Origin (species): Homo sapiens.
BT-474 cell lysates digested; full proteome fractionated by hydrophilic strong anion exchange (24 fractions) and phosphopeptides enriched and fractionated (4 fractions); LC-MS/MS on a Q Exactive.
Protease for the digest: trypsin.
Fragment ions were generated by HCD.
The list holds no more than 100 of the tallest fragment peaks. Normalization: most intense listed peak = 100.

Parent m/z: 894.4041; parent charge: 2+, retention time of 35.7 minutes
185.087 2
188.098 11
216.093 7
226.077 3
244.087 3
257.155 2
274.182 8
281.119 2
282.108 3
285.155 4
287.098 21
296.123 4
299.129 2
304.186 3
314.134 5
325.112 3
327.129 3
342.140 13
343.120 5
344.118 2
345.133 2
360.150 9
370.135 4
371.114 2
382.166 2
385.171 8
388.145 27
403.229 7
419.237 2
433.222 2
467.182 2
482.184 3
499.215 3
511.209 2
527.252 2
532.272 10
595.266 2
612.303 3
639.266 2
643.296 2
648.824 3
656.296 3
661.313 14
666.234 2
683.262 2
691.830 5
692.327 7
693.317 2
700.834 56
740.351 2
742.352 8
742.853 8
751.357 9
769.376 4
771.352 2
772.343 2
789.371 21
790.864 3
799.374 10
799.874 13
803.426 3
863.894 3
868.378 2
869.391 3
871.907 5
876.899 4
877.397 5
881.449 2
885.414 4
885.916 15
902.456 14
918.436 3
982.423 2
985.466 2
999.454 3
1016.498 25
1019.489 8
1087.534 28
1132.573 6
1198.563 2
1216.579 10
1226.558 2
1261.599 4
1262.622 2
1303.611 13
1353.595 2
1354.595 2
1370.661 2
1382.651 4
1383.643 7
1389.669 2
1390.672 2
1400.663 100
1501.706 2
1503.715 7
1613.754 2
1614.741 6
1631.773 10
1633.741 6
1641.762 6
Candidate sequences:
* (carb)-ENTPSEANLQEEEVR, confident
Molecular formula: C71H114N22O32
Monoisotopic mass: 1786.7969 Da
Share of listed intensity explained: 65%
Cleavages seen: 11 of 14
Taxon: Homo sapiens
Observed mass: 1786.794 Da
Order not shown by the fragments: E1-N2, E13-R15
Assigned peaks: 1400.663 is y12; 700.834 is y12^2+; 1087.534 is y9; 388.145 is b3; 1016.498 is y8; 287.098 is b2; 789.371 is y6; 661.313 is y5; 902.456 is y7; 799.874 is y14-NH3^2+; 1303.611 is y11; 1216.579 is y10; 799.374 is y14-H2O^2+; 532.272 is y4; 360.150 is a3; 751.357 is y13^2+; 742.853 is y13-H2O^2+ iso1; 742.352 is y13-H2O^2+; 385.171 is int PSEA; 692.327 is y12-NH3^2+; 403.229 is y3; 1383.643 is y12-NH3; 314.134 is int PSE; 691.830 is y12-H2O^2+; 296.123 is int PSE-H2O; 370.135 is b3-H2O; 1382.651 is y12-H2O; 499.215 is int PSEAN; 772.343 is y6-NH3; 1198.563 is y10-H2O; 1501.706 is y13; 683.262 is b6-H2O